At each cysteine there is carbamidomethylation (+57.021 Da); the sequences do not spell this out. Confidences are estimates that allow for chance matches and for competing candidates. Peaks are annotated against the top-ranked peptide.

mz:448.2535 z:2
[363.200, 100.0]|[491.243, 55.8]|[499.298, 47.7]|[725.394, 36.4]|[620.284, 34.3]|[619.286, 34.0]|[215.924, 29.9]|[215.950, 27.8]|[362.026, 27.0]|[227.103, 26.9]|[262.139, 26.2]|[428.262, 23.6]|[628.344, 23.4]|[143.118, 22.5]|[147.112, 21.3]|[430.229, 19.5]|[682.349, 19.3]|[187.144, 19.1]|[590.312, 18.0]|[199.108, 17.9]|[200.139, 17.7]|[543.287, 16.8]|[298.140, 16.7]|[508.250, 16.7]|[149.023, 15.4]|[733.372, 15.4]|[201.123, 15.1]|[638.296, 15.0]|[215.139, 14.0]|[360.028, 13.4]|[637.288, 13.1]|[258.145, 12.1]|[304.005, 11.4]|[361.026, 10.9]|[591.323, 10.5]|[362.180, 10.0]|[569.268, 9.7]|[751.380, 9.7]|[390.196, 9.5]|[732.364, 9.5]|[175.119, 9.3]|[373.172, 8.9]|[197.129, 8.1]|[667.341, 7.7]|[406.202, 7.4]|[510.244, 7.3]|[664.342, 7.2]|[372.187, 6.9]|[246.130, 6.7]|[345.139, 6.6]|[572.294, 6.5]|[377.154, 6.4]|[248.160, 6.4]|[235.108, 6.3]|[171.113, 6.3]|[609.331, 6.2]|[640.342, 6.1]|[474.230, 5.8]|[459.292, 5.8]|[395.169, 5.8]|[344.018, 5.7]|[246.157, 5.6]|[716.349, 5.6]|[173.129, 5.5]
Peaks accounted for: 175.119 y1 +R | 428.262 y4 +PVG | 499.298 y5 +A | 628.344 y6 +E | 725.394 y7 +P | 363.200 y7++ | 171.113 b2 +AV | 143.118 a2 | 298.140 int PEA
Peptide: AVPEAPVGR
Match confidence: very strong
Formula: C39H66N12O12; Monoisotopic mass: 894.4923 Da; Share of listed intensity explained: 27%; Cleavages seen: 5 of 8; Taxon: Bos taurus; Measured neutral mass: 894.492 Da; Residues whose order the peaks leave open: A1-V2, P6-G8

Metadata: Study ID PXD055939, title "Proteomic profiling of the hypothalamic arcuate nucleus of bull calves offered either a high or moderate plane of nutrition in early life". The specimen is from Bos taurus. Experimental condition: material: hypothalamic arcuate nucleus. Cleaved with trypsin. Acquisition details: instrument Q Exactive HF, fragmentation HCD.